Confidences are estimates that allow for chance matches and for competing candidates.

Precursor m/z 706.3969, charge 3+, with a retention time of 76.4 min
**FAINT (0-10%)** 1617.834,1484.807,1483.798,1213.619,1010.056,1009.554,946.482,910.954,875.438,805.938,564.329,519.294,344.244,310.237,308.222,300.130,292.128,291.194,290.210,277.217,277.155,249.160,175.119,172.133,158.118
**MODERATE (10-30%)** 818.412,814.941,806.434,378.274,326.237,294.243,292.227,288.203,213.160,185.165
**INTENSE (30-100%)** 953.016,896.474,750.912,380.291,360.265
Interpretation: VLLYQPFELRELQAELR
Conf.: almost certain
Modified residues: none | Calculated monoisotopic mass: 2116.1681 Da | Precursor error: +0.4 ppm | Explained intensity: 44% | Bond coverage: 8 of 16 | From protein: Structure-specific endonuclease subunit SLX4 (SLX4, Q8IY92) | Protein positions: 1770-1786 | Taxon: Homo sapiens | Neutral mass: 2116.169 Da | Residues whose order the peaks leave open: P6-E8, L9-E15
Peak identities: 175.12 y1; 185.17 a2; 213.16 b2; 249.16 internal LY-CO; 277.16 internal LY; 288.20 y2; 292.13 internal YQ; 564.33 y9 2+; 750.91 y12 2+; 805.94 y13-H2O 2+; 814.94 y13 2+; 896.47 y14 2+; 953.02 y15 2+; 1009.55 y16 2+; 1010.06 y16 2+ M+1; 1483.80 y12-NH3; 1484.81 b12-NH3

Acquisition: Sample species: Homo sapiens. Recorded for this sample: strain: U2OS; treatment: untreated; time: 0 h; extract: His10-SUMO-2 conjugate purification (denaturing). enzyme=trypsin. Note that fragmentation was by HCD.